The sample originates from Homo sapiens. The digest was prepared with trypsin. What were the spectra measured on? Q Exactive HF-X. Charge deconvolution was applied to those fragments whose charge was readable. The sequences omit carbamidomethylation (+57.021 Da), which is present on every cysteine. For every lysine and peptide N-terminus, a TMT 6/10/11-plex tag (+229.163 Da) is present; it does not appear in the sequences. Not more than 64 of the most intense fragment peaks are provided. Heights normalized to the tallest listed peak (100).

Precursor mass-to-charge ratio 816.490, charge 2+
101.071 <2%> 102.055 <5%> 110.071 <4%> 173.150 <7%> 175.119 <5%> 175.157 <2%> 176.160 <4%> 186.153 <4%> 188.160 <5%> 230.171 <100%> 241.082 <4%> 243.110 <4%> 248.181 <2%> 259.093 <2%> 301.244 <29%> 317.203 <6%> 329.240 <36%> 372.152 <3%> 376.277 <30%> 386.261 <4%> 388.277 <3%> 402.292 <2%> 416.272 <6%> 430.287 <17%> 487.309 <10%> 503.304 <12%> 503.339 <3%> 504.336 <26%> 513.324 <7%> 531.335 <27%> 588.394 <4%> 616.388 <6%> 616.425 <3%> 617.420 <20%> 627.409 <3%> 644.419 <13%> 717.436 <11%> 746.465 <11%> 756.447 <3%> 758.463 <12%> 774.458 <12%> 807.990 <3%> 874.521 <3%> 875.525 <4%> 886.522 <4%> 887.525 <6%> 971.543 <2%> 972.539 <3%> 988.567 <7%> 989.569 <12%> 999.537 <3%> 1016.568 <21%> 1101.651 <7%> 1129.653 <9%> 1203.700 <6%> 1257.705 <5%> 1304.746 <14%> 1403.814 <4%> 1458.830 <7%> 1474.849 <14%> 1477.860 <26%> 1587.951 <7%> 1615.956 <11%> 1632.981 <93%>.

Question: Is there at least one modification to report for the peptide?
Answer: None.

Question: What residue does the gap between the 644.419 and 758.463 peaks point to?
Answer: For a gap of 114.044, the match is asparagine (N), with residue mass 114.043.

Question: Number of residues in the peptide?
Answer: 10 amino acid residues.

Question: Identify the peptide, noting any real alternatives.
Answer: VTTINQEIQK [confident]

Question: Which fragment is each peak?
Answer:
ion	m/z
y1	376.277
y2	504.336
y3	617.420
y4	746.465
y5	874.521
y6	988.567
y7	1101.651
b1	329.240
b2	430.287
b3	531.335
b4	644.419
b5	758.463
b6	886.522
y2-NH3	487.309
y6-NH3	971.543
b3-H2O	513.324
a1	301.244
a2	402.292
a3	503.339
a4	616.425
internal-NQE	372.152
imm Q	101.071
imm E	102.055
intact tag	230.171
y6-NH3 iso1	972.539

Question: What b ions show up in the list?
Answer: b1, b2, b3, b4, b5 and b6.

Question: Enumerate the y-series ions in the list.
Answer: y1, y2, y3, y4, y5, y6 and y7.

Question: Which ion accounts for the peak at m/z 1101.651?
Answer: The peak at m/z 1101.651 is the ion y7, which here means the last 7 residues (INQEIQK), charge 1+.